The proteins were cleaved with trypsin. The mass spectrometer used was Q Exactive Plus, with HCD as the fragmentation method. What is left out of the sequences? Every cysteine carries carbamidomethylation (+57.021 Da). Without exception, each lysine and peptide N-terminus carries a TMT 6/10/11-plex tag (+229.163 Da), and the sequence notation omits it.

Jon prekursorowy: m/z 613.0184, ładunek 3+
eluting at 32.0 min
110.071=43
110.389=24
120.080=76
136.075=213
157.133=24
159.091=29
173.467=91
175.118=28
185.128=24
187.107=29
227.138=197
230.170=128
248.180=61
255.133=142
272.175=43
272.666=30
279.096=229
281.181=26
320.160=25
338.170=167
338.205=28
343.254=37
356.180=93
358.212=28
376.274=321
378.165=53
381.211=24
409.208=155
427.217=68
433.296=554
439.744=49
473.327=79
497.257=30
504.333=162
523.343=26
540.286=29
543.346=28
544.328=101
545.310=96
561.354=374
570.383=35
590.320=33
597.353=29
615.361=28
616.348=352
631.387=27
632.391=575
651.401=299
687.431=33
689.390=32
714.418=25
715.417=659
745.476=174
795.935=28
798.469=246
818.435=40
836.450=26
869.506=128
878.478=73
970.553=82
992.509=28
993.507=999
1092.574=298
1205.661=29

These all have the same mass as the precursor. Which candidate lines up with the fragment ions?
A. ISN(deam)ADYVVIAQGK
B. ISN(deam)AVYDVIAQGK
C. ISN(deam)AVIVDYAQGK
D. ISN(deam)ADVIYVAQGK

Option B: ISN(deam)AVYDVIAQGK. Ion matches (b and y): 12 for A, 14 for B, 10 for C and 9 for D.

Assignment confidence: 0.98
Peak assignments:
mz,ion
993.51,b7
715.42,b5
632.39,y4
433.30,y2
561.35,y3
616.35,b4
376.27,y1
1092.57,b8
279.10,int(YD)
136.08,immonium Y
745.48,y5
230.17,intact tag
544.33,y3-NH3
545.31,b3
878.48,b6
378.17,int(VYD)
343.25,b1
272.67,y3-NH3 2+
1205.66,b9
543.35,y3-H2O
615.36,y4-NH3
281.18,y3 2+
185.13,int(IA)
157.13,int(IA-CO)